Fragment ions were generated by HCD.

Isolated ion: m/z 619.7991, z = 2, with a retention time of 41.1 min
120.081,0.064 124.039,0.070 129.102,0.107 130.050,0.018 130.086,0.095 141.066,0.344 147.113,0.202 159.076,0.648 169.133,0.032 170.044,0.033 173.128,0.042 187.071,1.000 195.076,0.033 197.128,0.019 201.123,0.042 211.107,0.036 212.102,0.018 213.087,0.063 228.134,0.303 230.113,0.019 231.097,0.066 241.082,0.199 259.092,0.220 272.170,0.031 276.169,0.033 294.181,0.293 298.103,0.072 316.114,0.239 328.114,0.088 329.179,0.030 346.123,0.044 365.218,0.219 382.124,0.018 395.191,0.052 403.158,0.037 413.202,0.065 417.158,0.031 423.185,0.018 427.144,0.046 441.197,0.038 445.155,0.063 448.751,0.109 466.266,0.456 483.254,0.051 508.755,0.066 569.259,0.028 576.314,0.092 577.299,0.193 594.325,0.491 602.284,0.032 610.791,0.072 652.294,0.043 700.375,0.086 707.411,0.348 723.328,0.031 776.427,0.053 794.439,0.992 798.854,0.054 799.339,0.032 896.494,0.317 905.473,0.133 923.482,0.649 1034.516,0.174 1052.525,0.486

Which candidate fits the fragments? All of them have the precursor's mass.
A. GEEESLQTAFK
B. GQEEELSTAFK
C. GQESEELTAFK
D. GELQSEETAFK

Answer: A (GEEESLQTAFK).

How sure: 99%
Peak annotations: immonium F 120.081; y1-H2O+ 129.102; y1-NH3+ 130.086; y1+ 147.113; a2+ 159.076; int SL-CO 173.128; b2+ 187.071; int SL 201.123; int QT-H2O 212.102; int QT 230.113; int EE-CO 231.097; int EE-H2O 241.082; int EE 259.092; y2-H2O+ 276.169; y2+ 294.181; b3-H2O+ 298.103; b3+ 316.114; int EES-H2O 328.114; int SLQ 329.179; int EES 346.123; y3+ 365.218; a4+ 417.158; b4-H2O+ 427.144; b4+ 445.155; y4+ 466.266; y5-H2O+ 576.314; y5-NH3+ 577.299; y5+ 594.325; precursor-H2O++ 610.791; y6+ 707.411; y7-H2O+ 776.427; y7+ 794.439; y8-H2O+ 905.473; y8+ 923.482; y9-H2O+ 1034.516; y9+ 1052.525